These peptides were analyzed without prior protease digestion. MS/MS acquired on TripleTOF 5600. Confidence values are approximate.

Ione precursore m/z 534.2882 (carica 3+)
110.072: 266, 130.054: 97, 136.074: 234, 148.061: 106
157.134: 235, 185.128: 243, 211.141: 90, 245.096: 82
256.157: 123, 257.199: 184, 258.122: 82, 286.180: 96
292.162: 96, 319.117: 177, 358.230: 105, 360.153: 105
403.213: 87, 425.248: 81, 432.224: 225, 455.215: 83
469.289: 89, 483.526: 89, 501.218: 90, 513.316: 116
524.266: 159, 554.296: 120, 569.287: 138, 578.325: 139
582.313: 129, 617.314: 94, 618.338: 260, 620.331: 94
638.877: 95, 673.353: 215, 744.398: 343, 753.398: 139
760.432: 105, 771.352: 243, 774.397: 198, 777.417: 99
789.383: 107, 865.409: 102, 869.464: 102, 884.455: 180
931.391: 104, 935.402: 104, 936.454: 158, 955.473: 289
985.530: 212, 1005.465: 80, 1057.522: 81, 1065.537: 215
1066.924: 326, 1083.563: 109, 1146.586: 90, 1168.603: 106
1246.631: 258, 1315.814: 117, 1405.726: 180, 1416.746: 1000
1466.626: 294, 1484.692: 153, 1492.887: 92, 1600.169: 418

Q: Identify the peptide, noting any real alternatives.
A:
- LAAVYKALSDHHIY - confident

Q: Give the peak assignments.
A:
ion	m/z
y3	432.22
y4	569.29
y6	771.35
y7	884.46
y8	955.47
y9	1083.56
y10	1246.63
y11^2	673.35
y12	1416.75
y13^2	744.40
b2	185.13
b3	256.16
y9-H2O	1065.54
a2	157.13
immonium H	110.07
immonium Y	136.07

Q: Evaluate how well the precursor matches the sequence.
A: theoretical_mz=534.2876; error=+1.2 ppm.